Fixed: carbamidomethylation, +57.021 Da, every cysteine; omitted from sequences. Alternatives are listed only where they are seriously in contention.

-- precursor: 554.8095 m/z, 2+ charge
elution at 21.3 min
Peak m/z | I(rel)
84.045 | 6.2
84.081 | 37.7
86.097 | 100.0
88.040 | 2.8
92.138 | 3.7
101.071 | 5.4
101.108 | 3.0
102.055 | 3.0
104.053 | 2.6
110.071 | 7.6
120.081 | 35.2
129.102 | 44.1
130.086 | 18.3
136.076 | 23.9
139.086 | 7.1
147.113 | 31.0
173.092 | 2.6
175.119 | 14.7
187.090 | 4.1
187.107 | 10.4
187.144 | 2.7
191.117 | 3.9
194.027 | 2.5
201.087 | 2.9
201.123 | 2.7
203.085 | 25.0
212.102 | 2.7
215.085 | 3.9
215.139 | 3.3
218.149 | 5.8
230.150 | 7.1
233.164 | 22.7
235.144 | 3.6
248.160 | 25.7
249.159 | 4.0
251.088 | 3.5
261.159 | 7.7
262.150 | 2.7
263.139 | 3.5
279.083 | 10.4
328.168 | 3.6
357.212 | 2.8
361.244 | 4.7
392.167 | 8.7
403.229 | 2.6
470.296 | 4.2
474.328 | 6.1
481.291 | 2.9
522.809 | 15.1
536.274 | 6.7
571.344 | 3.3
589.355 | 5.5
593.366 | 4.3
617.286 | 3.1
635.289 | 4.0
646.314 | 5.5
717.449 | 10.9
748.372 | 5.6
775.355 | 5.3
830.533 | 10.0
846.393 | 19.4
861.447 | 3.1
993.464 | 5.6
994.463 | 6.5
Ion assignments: 147.113 y(1); 248.160 y(2); 361.244 y(3); 474.328 y(4); 589.355 y(5); 717.449 y(6); 830.533 y(7); 481.291 y(8)^2+; 279.083 b(2); 392.167 b(3); 635.289 b(5); 748.372 b(6); 129.102 y(1)-H2O; 130.086 y(1)-NH3; 230.150 y(2)-H2O; 571.344 y(5)-H2O; 215.085 b(2)-CH4SO; 328.168 b(3)-CH4SO; 251.088 a(2); 522.809 p-CH4SO^2+; 187.144 internal LT-CO; 215.139 internal LT; 357.212 internal IKD; 470.296 internal IKDI; 84.081 Imm-K-NH3; 86.097 Imm-L/I; 88.040 Imm-D; 101.108 Imm-K; 104.053 Imm-M
Ranked matches:
  M(ox)MIKDILTK, 95%
Modifications: oxidation on M1; Elemental formula: C48H89N11O14S2; Calculated monoisotopic mass: 1107.6032 Da; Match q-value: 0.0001; Residues whose order the peaks leave open: none
Probably mixed in: IFAENEIDR [z=2] - 175.119 y(1); 261.159 b(2); 403.229 y(3); 646.314 y(5); 775.355 y(6); 846.393 y(7); 993.464 y(8)

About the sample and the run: The analysed material came from Roseburia intestinalis L1-82. Recorded for this sample: strain: L1-82; genome: PRJNA30005; medium: YCFA with 0.5% glucose; time: mid-exponential phase. The enzyme used for digestion was trypsin. Spectra were acquired by HCD fragmentation; the instrument was Q Exactive.